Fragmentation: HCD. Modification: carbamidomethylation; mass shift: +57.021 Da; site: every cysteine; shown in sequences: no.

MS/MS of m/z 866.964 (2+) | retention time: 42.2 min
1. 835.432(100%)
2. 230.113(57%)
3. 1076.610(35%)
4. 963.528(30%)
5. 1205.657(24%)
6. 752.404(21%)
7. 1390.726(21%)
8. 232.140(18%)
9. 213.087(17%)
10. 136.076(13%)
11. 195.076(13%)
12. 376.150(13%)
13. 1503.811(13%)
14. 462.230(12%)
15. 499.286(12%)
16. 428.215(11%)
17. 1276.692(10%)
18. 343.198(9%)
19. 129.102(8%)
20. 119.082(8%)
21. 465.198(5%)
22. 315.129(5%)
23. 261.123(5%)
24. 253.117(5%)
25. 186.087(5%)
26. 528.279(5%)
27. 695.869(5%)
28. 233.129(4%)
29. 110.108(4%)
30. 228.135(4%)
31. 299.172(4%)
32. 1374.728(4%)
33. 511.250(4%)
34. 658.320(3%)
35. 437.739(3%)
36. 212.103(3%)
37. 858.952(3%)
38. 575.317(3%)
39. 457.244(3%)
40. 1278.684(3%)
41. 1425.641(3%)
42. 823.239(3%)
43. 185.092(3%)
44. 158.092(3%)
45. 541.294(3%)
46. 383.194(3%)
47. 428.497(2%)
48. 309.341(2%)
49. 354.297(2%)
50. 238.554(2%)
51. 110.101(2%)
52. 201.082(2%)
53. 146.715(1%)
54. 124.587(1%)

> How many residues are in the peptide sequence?
Peptide length = 15 residues.

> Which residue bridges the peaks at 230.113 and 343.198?
Delta = 113.085; match: leucine or isoleucine (L/I) (residue mass 113.084).

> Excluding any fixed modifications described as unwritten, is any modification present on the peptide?
None.

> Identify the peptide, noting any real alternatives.
TQINAELKPYITEGR
Chance of being right: 99%
Next best: none found

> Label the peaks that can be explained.
immonium Y 136.076
y1-NH3 158.092
int. NA 186.087
b2-H2O 212.103
b2-NH3 213.087
int. IN 228.135
b2 230.113
y2 232.140
int. PY-CO 233.129
int. PY 261.123
int. INA 299.172
int. NAE 315.129
b3 343.198
int. INAE 428.215
b4 457.244
y4 462.230
b5-NH3 511.250
b5 528.279
y5 575.317
y12^2 695.869
y13^2 752.404
y7 835.432
y8 963.528
y9 1076.610
y10 1205.657
y11 1276.692
y12 1390.726
y13 1503.811

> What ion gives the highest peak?
The ion at m/z 835.432 is y7, corresponding to the last 7 residues (PYITEGR), charge 1+.